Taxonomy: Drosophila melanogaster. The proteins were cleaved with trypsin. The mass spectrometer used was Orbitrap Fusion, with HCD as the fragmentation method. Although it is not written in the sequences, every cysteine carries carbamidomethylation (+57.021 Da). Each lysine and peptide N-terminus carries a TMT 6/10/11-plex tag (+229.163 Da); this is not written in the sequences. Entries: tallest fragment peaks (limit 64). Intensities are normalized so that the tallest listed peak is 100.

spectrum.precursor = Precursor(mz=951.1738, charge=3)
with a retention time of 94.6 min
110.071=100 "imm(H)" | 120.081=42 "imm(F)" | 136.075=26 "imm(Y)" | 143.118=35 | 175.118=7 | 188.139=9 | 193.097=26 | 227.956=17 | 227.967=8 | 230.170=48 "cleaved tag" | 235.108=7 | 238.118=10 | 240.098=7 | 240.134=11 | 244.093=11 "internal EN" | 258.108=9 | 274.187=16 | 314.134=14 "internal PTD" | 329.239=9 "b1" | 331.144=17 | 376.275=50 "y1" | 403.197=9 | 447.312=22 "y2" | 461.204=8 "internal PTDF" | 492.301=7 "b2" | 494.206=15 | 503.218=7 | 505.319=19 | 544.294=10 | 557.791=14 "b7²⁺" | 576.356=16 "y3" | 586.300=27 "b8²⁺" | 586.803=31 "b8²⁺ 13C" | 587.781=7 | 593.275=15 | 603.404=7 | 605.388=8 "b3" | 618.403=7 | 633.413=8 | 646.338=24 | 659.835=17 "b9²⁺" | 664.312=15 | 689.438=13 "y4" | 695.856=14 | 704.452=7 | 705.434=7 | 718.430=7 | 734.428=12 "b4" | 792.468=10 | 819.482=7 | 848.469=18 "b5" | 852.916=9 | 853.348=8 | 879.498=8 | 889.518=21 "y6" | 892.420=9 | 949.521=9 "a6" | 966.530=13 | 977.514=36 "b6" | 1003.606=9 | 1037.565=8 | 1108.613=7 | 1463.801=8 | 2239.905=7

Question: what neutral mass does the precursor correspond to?
2850.500 Da = 3 × (m/z − 1.00728).

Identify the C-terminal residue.
K, that is, lysine.

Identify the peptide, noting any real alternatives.
VYLENEHGFAPTDFLAEIEAK
Confidence in the match: 90%

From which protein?
Leucine-rich PPR motif-containing protein, mitochondrial (bsf, Q9VJ86), residues 149 to 169.

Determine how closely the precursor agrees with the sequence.
m/z calculated: 951.1688. Resulting error: +5.3 ppm.

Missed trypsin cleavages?
Missed sites: 0.